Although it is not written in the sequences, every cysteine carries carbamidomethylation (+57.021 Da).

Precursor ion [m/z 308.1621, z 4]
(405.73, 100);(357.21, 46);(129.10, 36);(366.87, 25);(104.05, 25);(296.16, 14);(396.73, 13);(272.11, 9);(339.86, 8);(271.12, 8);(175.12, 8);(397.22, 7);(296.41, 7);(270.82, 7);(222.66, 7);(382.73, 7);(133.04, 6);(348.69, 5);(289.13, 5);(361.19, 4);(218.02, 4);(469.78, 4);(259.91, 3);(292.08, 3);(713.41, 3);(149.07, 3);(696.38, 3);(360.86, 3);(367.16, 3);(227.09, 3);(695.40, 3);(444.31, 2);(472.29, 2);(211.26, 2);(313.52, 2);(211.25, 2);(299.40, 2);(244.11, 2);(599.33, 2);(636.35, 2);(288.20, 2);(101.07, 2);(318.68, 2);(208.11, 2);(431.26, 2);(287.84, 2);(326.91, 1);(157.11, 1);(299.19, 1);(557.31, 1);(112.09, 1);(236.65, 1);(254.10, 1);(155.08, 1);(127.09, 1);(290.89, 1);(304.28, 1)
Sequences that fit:
1. MCKPPGDRLR 0.99
Modifications: only the fixed ones; Elemental formula: C50H88N18O14S2; Monoisotopic mass: 1228.6169 Da; Precursor error: +2.0 ppm; Matched intensity: 68%; Observed mass: 1228.619 Da; Order taken from the database: P5-D7
Peak labels: {"immonium M": 104.05, "immonium R-NH3": 112.09, "int. PG-CO": 127.09, "immonium C(cam)": 133.04, "int. PG": 155.08, "y(1)-H2O": 157.11, "y(1)": 175.12, "y(3)^2": 222.66, "y(7)^3": 270.82, "y(2)": 288.20, "int. CK": 289.13, "b(2)": 292.08, "y(8)^3": 313.52, "y(6)-NH3^2": 348.69, "y(6)^2": 357.21, "y(9)^3": 366.87, "int. PPGD": 367.16, "y(7)-H2O^2": 396.73, "y(7)-NH3^2": 397.22, "y(7)^2": 405.73, "y(3)": 444.31, "y(8)^2": 469.78, "y(5)-NH3": 599.33, "int. PPGDRL": 636.35, "y(6)-H2O": 695.40, "y(6)-NH3": 696.38, "y(6)": 713.41}

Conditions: The analysed material came from Homo sapiens. Experimental condition: strain: U2OS; material: cells; method: Q Exactive HF; fraction: F6. Proteins were cut into peptides with trypsin. The experiment used HCD for fragmentation.